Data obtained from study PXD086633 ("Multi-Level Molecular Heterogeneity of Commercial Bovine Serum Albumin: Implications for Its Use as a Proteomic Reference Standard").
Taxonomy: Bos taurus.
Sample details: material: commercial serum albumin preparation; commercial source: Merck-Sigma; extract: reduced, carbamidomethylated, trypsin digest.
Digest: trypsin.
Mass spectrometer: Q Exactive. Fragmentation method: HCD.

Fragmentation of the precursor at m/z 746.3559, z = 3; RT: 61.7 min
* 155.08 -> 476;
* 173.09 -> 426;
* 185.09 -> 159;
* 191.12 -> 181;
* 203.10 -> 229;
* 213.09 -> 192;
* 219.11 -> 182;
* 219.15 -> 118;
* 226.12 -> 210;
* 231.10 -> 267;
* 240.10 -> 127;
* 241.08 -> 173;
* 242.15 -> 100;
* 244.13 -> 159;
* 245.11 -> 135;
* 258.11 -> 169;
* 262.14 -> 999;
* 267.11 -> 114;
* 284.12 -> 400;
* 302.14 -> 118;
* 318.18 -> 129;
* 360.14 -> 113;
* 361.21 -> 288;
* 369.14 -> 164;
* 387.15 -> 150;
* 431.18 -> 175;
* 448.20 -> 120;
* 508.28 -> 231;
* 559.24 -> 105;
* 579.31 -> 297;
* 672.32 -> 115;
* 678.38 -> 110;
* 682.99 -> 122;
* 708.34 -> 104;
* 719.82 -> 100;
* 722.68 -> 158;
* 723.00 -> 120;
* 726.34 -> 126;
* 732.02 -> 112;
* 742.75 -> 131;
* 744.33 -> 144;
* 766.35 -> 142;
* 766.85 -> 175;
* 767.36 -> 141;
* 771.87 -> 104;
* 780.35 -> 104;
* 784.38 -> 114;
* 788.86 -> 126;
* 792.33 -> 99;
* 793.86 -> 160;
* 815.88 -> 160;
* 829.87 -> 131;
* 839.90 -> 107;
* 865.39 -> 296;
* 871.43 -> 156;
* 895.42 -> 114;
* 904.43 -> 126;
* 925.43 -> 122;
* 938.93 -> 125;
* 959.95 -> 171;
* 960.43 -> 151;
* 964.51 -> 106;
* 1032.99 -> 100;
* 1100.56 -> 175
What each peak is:
mz,ion
262.14,y2
361.21,y3
508.28,y4
579.31,y5
678.38,y6
1032.99,y17²⁺
722.68,y18³⁺
173.09,b2
302.14,b3
431.18,b4
559.24,b5
672.32,b6
780.35,b13²⁺
829.87,b14²⁺
865.39,b15²⁺
938.93,b16²⁺
244.13,y2-H2O
245.11,y2-NH3
895.42,y15-NH3²⁺
959.95,y16-NH3²⁺
155.08,b2-H2O
284.12,b3-H2O
191.12,int AF-CO
203.10,int TE-CO
213.09,int TE-H2O
219.11,int AF
231.10,int TE
240.10,int EQ-H2O
242.15,int QL
258.11,int EQ
318.18,int FVA
360.14,int TEE
369.14,int EEQ-H2O
387.15,int EEQ
Candidate: ATEEQLKTVMENFVAFVDK with a calcium ion in place of two protons (+37.947 Da); the site is not settled 90%